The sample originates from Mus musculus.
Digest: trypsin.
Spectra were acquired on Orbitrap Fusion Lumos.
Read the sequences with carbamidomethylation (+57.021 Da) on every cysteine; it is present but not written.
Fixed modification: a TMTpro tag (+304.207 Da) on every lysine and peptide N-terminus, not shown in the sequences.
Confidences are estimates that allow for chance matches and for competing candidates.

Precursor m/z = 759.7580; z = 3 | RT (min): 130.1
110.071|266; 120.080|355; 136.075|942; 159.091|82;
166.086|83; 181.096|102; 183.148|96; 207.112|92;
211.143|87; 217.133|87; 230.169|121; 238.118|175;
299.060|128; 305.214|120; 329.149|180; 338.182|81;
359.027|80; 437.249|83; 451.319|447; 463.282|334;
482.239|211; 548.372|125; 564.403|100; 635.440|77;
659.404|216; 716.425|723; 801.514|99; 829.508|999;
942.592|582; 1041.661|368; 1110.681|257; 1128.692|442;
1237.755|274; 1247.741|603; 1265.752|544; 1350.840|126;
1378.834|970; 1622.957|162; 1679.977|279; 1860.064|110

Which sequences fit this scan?
GTPVGLIVSHLPFGPTAYF [confident, 99%]

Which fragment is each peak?
immonium H at 110.071; immonium F at 120.080; immonium Y at 136.075; y1 at 166.086; int. LP-CO at 183.148; int. LP at 211.143; intact tag at 305.214; y2 at 329.149; int. SHL at 338.182; int. IVSH at 437.249; b2 at 463.282; b4 at 659.404; b5 at 716.425; a6 at 801.514; b6 at 829.508; b7 at 942.592; b8 at 1041.661; b9-H2O at 1110.681; b9 at 1128.692; a10 at 1237.755; b10-H2O at 1247.741; b10 at 1265.752; a11 at 1350.840; b11 at 1378.834; b13 at 1622.957; b14 at 1679.977; b16-H2O at 1860.064